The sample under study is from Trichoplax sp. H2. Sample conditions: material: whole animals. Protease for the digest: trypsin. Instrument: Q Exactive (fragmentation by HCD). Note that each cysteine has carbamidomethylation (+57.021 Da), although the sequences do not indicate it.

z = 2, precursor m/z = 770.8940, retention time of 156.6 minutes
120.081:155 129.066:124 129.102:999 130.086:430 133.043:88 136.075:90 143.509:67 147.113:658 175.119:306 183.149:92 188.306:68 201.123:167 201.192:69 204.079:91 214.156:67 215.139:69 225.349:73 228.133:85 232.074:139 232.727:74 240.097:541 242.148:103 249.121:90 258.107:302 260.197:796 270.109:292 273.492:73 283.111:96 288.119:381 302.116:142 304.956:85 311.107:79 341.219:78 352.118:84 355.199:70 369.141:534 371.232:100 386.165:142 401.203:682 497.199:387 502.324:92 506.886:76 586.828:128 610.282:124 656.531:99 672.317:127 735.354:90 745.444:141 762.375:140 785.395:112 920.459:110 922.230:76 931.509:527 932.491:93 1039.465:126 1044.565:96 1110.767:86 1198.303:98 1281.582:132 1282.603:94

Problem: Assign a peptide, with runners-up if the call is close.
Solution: [Gln->pyro-Glu]-QQEQLGEKDLELK
P(correct): 0.99

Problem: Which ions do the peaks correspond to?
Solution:
| m/z | ion |
|---|---|
| 129.10 | y1-H2O |
| 260.20 | y2 |
| 147.11 | y1 |
| 240.10 | b2 |
| 369.14 | b3 |
| 931.51 | y8 |
| 130.09 | y1-NH3 |
| 497.20 | b4 |
| 258.11 | int. QE |
| 386.17 | int. QEQ |
| 745.44 | y6 |
| 762.38 | prec-NH3(2+) |
| 586.83 | y10(2+) |
| 1039.47 | b9 |
| 610.28 | b5 |
| 242.15 | int. QL |
| 371.23 | y3-H2O |
| 502.32 | y4 |
| 352.12 | b3-NH3 |
| 214.16 | int. QL-CO |

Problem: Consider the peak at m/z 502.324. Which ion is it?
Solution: m/z 502.324 is due to y4, that is, the last 4 residues (LELK), charge 1+.

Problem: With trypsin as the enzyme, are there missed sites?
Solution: 1: after K8.

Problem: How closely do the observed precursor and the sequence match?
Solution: The m/z should be 770.8963 in theory, so the error is -3.0 ppm.